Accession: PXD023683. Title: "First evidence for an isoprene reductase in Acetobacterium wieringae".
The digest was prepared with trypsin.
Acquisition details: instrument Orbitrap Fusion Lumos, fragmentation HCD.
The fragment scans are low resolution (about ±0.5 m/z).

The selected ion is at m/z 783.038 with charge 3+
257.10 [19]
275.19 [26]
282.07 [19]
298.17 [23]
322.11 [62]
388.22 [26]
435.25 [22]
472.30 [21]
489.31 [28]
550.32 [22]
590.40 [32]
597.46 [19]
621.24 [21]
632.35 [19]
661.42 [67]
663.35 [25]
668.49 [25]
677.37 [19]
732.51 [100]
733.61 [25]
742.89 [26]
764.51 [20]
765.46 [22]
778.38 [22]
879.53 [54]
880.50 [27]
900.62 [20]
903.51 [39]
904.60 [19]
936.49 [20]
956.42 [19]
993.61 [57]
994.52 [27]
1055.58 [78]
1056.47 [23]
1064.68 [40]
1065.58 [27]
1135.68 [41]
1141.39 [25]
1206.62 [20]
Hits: {"ACFLDDYQGQAAANFAATTLGAK": 0.99}
Modifications: none | Calculated mass: 2346.0950 Da | Explained intensity: 61% | Bonds covered: 15 of 22 | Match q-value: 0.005
Peak annotations: 257.10 -> y3-H2O, 275.19 -> y3, 322.11 -> b3, 388.22 -> y4, 435.25 -> b4, 472.30 -> y5-NH3, 489.31 -> y5, 550.32 -> b5, 590.40 -> y6, 661.42 -> y7, 732.51 -> y8, 733.61 -> y8+i, 879.53 -> y9, 880.50 -> y9+i, 956.42 -> b8, 993.61 -> y10, 994.52 -> y10+i, 1064.68 -> y11, 1135.68 -> y12, 1141.39 -> b10, 1206.62 -> y13